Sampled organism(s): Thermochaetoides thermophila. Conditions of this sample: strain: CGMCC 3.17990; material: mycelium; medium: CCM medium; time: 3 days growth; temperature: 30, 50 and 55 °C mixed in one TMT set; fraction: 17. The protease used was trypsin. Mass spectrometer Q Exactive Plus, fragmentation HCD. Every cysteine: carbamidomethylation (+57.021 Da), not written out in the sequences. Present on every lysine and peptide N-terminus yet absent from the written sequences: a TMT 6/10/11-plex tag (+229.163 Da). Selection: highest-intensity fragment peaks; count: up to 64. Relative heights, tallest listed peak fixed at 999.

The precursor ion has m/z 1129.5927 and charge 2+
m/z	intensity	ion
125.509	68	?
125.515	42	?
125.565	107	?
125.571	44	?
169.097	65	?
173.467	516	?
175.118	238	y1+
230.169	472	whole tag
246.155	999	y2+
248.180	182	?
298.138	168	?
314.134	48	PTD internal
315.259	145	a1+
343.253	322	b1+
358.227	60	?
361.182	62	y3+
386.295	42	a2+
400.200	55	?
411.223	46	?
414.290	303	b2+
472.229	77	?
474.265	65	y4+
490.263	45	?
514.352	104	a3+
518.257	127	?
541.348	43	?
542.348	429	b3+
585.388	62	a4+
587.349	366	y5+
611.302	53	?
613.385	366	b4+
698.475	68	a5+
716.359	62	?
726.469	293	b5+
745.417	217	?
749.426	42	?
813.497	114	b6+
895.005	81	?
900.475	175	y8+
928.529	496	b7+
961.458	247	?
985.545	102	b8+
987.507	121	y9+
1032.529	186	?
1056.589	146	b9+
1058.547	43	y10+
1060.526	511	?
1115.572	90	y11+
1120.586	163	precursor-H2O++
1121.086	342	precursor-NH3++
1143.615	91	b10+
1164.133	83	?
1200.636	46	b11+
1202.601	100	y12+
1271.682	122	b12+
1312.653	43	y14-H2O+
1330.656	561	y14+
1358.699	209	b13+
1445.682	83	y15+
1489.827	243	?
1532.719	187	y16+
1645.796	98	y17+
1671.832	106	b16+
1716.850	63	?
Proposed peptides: {"LAQALSDGASGASPTDILDAR": 0.99}
Modified residues: only the fixed ones | Molecular formula: C92[13C]4H161N26[15N]O35 | Precursor error: -2.0 ppm | Backbone bonds with an ion: 18 of 20 | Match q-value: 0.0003 | Protein match: Signal recognition particle subunit SRP68 (CTHT_0033730, G0S5V2)